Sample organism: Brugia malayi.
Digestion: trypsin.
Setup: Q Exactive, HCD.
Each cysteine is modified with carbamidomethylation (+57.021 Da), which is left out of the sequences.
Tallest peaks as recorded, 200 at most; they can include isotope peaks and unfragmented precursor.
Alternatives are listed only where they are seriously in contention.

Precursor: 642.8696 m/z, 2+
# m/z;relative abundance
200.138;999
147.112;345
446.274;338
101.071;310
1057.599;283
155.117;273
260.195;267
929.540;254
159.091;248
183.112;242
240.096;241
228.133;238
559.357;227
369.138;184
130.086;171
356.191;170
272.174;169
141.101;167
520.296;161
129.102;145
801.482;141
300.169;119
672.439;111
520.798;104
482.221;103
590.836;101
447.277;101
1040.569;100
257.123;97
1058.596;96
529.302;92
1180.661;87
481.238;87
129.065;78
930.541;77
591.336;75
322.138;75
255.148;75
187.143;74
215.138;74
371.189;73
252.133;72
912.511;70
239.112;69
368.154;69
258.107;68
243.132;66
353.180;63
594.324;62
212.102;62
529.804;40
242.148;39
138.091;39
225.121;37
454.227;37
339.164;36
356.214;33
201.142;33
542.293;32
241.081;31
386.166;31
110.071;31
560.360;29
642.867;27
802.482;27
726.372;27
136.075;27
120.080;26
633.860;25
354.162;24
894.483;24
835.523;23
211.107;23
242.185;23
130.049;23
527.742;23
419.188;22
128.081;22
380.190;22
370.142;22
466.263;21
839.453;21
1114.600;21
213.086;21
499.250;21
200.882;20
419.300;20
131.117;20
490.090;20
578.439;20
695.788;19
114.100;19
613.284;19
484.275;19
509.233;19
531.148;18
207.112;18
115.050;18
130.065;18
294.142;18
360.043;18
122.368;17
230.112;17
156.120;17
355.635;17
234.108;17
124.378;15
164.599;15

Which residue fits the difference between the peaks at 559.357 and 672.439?
The observed gap, 113.082, agrees with the residue mass of leucine or isoleucine (L/I), 113.084.

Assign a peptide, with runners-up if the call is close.
NLQQEIIWIK [confident, 99%]

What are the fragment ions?
101.071,imm(Q)
129.102,y_1-H2O
130.086,y_1-NH3
147.112,y_1
159.091,imm(W)
200.138,a_2
201.142,a_2 isotope
211.107,b_2-NH3
215.138,internal EI-CO
225.121,internal EI-H2O
228.133,b_2
230.112,internal QE-CO
240.096,internal QE-H2O
242.148,internal LQ
242.185,y_2-H2O
243.132,internal EI
257.123,internal QQ
258.107,internal QE
260.195,y_2
272.174,internal IW-CO
300.169,internal IW
339.164,b_3-NH3
353.180,internal QEI-H2O
356.191,b_3
356.214,internal EII
368.154,internal QQE-H2O
371.189,internal QEI
386.166,internal QQE
446.274,y_3
447.277,y_3 isotope
484.275,internal QEII
499.250,internal LQQE
520.296,y_8-H2O++
520.798,y_8-H2O++ isotope
529.302,y_8++
529.804,y_8++ isotope
542.293,internal EIIW
559.357,y_4
560.360,y_4 isotope
613.284,b_5
633.860,precursor-H2O++
642.867,precursor++
672.439,y_5
726.372,b_6
801.482,y_6
802.482,y_6 isotope
839.453,b_7
912.511,y_7-NH3
929.540,y_7
930.541,y_7 isotope
1040.569,y_8-NH3
1057.599,y_8
1058.596,y_8 isotope

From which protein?
Bm9204 (Bm9204, A0A0H5SHZ8), residues 99 to 108; it is shared, with other genes numbering 1.

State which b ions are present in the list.
b2, b3, b5, b6 and b7.

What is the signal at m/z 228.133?
Peak at m/z 228.133, assigned b_2: the first 2 residues (NL), charge 1+.

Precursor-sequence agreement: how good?
+0.7 ppm, based on a calculated m/z of 642.8692.